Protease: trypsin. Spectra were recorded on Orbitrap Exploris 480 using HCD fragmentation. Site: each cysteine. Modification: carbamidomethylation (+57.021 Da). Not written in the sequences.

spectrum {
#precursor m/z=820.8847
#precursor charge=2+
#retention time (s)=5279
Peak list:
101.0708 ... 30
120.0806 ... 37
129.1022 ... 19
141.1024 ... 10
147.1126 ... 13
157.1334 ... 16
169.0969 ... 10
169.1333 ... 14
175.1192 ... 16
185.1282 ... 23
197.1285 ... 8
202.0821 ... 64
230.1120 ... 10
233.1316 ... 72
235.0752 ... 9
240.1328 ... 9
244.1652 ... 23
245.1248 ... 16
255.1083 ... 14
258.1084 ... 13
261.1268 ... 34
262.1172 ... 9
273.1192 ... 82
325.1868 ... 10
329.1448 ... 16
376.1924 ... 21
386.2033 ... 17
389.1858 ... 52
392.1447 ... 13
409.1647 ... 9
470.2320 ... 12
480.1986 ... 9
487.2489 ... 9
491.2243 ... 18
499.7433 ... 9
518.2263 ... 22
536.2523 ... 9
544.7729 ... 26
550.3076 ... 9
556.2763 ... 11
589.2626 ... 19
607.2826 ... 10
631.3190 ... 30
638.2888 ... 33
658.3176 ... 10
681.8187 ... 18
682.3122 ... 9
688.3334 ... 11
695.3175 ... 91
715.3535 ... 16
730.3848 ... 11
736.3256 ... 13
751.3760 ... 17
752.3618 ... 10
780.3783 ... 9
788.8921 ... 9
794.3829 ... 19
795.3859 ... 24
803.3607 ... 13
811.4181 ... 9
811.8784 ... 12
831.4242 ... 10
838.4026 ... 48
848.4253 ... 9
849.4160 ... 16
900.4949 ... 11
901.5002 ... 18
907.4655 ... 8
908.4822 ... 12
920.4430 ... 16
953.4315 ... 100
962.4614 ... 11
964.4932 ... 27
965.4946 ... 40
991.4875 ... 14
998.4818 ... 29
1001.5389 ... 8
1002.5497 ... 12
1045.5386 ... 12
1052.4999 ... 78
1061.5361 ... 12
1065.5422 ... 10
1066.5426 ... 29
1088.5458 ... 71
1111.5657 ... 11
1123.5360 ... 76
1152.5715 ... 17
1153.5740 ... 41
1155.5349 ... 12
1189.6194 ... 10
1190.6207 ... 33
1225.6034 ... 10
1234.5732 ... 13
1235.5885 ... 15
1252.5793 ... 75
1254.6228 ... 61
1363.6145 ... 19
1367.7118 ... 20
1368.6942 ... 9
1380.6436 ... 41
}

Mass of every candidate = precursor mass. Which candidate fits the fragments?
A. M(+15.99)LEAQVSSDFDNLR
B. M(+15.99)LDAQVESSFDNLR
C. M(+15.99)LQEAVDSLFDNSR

C, peptide M(+15.99)LQEAVDSLFDNSR.

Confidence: confident
Peak identities: 175.1192 = y1+, 376.1924 = y3+, 491.2243 = y4+, 638.2888 = y5+, 751.3760 = y6+, 838.4026 = y7+, 953.4315 = y8+, 1052.4999 = y9+, 1123.5360 = y10+, 1252.5793 = y11+, 1380.6436 = y12+, 261.1268 = b2+, 389.1858 = b3+, 518.2263 = b4+, 589.2626 = b5+, 688.3334 = b6+, 803.3607 = b7+, 245.1248 = y2-NH3+, 1234.5732 = y11-H2O+, 1363.6145 = y12-NH3+, 681.8187 = y12-H2O++, 682.3122 = y12-NH3++, 197.1285 = b2-CH4SO+, 325.1868 = b3-CH4SO+, 233.1316 = a2+, 811.8784 = prec-H2O++, 329.1448 = int QEA, 101.0708 = imm(Q), 120.0806 = imm(F)
Probable second peptide in the scan: NSALTSTGLVPFM(+15.99)ER/2 at m/z 819.91, with 202.0821 = b2+, 273.1192 = b3+, 386.2033 = b4+, 487.2489 = b5+, 695.3175 = y5+, 794.3829 = y6+, 907.4655 = y7+, 964.4932 = y8+, 1065.5422 = y9+, 1152.5715 = y10+